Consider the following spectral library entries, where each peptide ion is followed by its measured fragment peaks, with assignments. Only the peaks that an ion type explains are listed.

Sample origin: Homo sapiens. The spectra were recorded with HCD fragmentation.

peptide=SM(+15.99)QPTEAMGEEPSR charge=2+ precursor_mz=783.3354
m=175.12 h=10 (y(1))
m=235.08 h=65 (b(2))
m=299.14 h=52 (b(3)-CH4SO)
m=302.14 h=12 (internal TEA)
m=359.20 h=78 (y(3))
m=363.13 h=12 (b(3))
m=488.25 h=62 (y(4))
m=674.32 h=86 (y(6))
m=805.35 h=46 (y(7))
m=876.40 h=57 (y(8))
m=1203.54 h=100 (y(11))
Confidence: 0.99

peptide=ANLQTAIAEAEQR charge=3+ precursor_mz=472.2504
m=102.06 h=28 (imm(E))
m=155.08 h=12 (internal TA-H2O)
m=157.13 h=7 (internal AI-CO)
m=158.09 h=7 (a(2))
m=169.06 h=8 (b(2)-NH3)
m=173.09 h=24 (internal TA)
m=175.12 h=25 (y(1))
m=185.13 h=8 (internal AI)
m=186.09 h=28 (b(2))
m=200.14 h=16 (internal NL-CO)
m=201.09 h=25 (internal AE)
m=228.14 h=7 (internal NL)
m=230.11 h=7 (internal QT)
m=242.15 h=8 (internal LQ)
m=286.15 h=11 (y(2)-NH3)
m=299.17 h=12 (b(3))
m=303.18 h=42 (y(2))
m=432.22 h=29 (y(3))
m=503.26 h=84 (y(4))
m=510.27 h=11 (b(5)-H2O)
m=528.28 h=11 (b(5))
m=581.31 h=17 (b(6)-H2O)
m=582.29 h=18 (b(6)-NH3)
m=599.32 h=18 (b(6))
m=614.29 h=13 (y(5)-H2O)
m=632.30 h=62 (y(5))
m=695.38 h=6 (b(7)-NH3)
m=703.34 h=100 (y(6))
m=816.43 h=20 (y(7))
m=887.46 h=6 (y(8))
m=988.51 h=10 (y(9))
Confidence: 0.99

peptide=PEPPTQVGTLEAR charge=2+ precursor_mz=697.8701
m=158.09 h=3 (y(1)-NH3)
m=175.12 h=16 (y(1))
m=195.11 h=3 (internal PP)
m=199.11 h=29 (a(2))
m=227.10 h=23 (b(2))
m=230.11 h=6 (internal TQ)
m=246.16 h=100 (y(2))
m=296.16 h=14 (a(3))
m=327.17 h=14 (internal PTQ)
m=375.20 h=6 (y(3))
m=424.22 h=15 (internal PPTQ)
m=426.24 h=4 (internal PTQV)
m=523.29 h=7 (internal PPTQV)
m=536.30 h=6 (y(10)²⁺)
m=584.82 h=95 (y(11)²⁺)
m=646.35 h=57 (y(6))
m=745.42 h=41 (y(7))
m=873.47 h=21 (y(8))
m=974.52 h=22 (y(9))
m=1071.58 h=31 (y(10))
m=1168.64 h=28 (y(11))
Confidence: 0.99

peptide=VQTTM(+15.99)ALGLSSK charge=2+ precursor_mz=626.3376
m=129.10 h=8 (y(1)-H2O)
m=130.09 h=4 (y(1)-NH3)
m=147.11 h=7 (y(1))
m=200.14 h=4 (a(2))
m=211.11 h=32 (b(2)-NH3)
m=228.13 h=66 (b(2))
m=230.11 h=4 (internal QT)
m=234.15 h=7 (y(2))
m=321.18 h=25 (y(3))
m=329.18 h=12 (b(3))
m=491.28 h=36 (y(5))
m=567.80 h=22 (y(11)-H2O²⁺)
m=604.37 h=16 (y(6))
m=617.33 h=14 (precursor-H2O²⁺)
m=675.41 h=22 (y(7))
m=758.44 h=7 (y(8)-CH4SO)
m=822.44 h=18 (y(8))
m=859.49 h=15 (y(9)-CH4SO)
m=923.49 h=29 (y(9))
m=960.54 h=57 (y(10)-CH4SO)
m=1006.52 h=7 (y(10)-H2O)
m=1024.54 h=100 (y(10))
Confidence: 0.99

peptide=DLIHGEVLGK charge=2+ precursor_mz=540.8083
m=110.07 h=77 (imm(H))
m=129.10 h=64 (y(1)-H2O)
m=130.09 h=30 (y(1)-NH3)
m=147.11 h=24 (y(1))
m=186.12 h=25 (y(2)-H2O)
m=187.11 h=5 (y(2)-NH3)
m=195.09 h=12 (internal HG)
m=201.12 h=100 (a(2))
m=204.14 h=62 (y(2))
m=229.12 h=64 (b(2))
m=251.15 h=21 (internal IH)
m=286.14 h=17 (internal GEV)
m=306.12 h=10 (internal HGE-H2O)
m=317.22 h=28 (y(3))
m=324.13 h=17 (internal HGE)
m=370.21 h=26 (y(7)²⁺)
m=416.29 h=24 (y(4))
m=423.20 h=43 (internal HGEV)
m=479.26 h=16 (b(4))
m=508.29 h=12 (a(5))
m=536.29 h=49 (b(5))
m=545.33 h=10 (y(5))
m=602.35 h=81 (y(6))
m=665.33 h=23 (b(6))
m=721.41 h=12 (y(7)-H2O)
m=739.41 h=73 (y(7))
m=764.40 h=29 (b(7))
m=852.50 h=5 (y(8))
Confidence: 0.99